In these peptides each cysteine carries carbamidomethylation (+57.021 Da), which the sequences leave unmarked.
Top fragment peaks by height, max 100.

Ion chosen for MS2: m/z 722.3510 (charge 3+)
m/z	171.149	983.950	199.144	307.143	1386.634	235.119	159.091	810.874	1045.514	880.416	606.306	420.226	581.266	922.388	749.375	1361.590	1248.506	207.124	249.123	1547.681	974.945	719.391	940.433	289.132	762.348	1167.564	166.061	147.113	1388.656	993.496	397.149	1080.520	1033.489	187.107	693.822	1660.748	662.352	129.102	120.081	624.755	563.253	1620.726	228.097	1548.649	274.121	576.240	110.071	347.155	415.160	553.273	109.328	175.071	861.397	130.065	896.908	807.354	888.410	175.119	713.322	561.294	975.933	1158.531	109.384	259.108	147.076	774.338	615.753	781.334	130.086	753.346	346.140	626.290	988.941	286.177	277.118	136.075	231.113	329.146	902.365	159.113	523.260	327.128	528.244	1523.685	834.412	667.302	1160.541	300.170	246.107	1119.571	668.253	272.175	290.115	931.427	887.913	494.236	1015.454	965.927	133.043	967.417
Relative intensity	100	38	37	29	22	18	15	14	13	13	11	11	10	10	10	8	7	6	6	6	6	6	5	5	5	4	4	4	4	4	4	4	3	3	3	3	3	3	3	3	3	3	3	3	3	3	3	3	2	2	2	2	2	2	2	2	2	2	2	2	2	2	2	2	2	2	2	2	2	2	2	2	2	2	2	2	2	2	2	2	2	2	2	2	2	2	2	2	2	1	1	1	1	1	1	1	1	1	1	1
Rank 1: VVSSATPHPEDPNDIWICK
ID confidence: almost certain
Modified residues: only the fixed ones; Calculated monoisotopic mass: 2164.0259 Da; Precursor error: +2.4 ppm; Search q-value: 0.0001; Observed mass: 2164.031 Da; Residues whose order the peaks leave open: P9-E10, P12-N13
Labelled peaks: y1 147.11; y2 307.14; y3 420.23; y4 606.31; y5 719.39; y6 834.41; y8 1045.51; y8²⁺ 523.26; y9 1160.54; y11 1386.63; y11²⁺ 693.82; y12 1523.69; y12²⁺ 762.35; y13 1620.73; y13²⁺ 810.87; y14²⁺ 861.40; y15²⁺ 896.91; y16²⁺ 940.43; y17²⁺ 983.95; y18²⁺ 1033.49; b2 199.14; b3 286.18; y1-H2O 129.10; y1-NH3 130.09; y2-H2O 289.13; y2-NH3 290.12; y7-NH3 931.43; y12-H2O²⁺ 753.35; y15-H2O²⁺ 887.91; y15-NH3²⁺ 888.41; y17-H2O²⁺ 974.95; a2 171.15; internal SS-CO 147.08; internal VS-CO 159.11; internal SS 175.07; internal VS 187.11; internal PH-CO 207.12; internal SSA-H2O 228.10; internal PH 235.12; internal SSA 246.11; internal IW-CO 272.18; internal IC 274.12; internal IW 300.17; internal DPN 327.13; internal SSAT 347.16; internal PHPED 576.24; internal PNDIW 626.29; internal PEDPND 668.25; imm H 110.07; imm C(cam) 133.04; imm W 159.09
Further peaks fit a co-eluting peptide: EFSSLMSTSAVER, 2+, precursor 722.34. Ions: y1 175.12; b2 277.12; y5 561.29; y7 749.38; y8 880.42; y9 993.50; y11 1167.56

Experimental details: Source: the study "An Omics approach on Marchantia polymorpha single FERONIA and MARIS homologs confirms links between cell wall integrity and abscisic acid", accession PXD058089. Species sampled: Marchantia polymorpha. The peptides result from digestion with trypsin. The spectra come from Q Exactive Plus, and fragmentation was by HCD.